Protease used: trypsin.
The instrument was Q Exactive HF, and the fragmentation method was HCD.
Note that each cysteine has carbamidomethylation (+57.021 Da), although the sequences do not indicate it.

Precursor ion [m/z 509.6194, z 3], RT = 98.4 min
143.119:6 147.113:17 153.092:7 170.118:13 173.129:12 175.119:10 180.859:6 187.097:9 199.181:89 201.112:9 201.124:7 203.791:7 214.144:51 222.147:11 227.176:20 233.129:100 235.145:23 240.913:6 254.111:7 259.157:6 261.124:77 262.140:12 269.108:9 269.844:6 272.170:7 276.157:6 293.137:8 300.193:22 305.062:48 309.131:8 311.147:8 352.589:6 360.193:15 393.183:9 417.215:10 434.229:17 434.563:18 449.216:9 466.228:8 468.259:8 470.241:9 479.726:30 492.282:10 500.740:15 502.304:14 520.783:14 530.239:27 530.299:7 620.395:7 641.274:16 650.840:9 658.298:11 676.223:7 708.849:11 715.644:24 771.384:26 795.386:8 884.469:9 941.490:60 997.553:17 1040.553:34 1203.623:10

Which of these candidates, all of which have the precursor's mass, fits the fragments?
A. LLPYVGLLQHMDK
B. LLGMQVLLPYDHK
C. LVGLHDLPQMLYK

A = LLPYVGLLQHMDK.

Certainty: 0.99
Marked peaks:
y1	147.113
a2	199.181
b2	227.176
y2	262.140
int. PYV	360.193
y3	393.183
int. PYVG	417.215
y7-NH3^2	434.229
y9^2	520.783
y4	530.239
int. PYVGL	530.299
y5-NH3	641.274
y11^2	650.840
y5	658.298
y6	771.384
y7	884.469
y8	941.490
y9	1040.553
y10	1203.623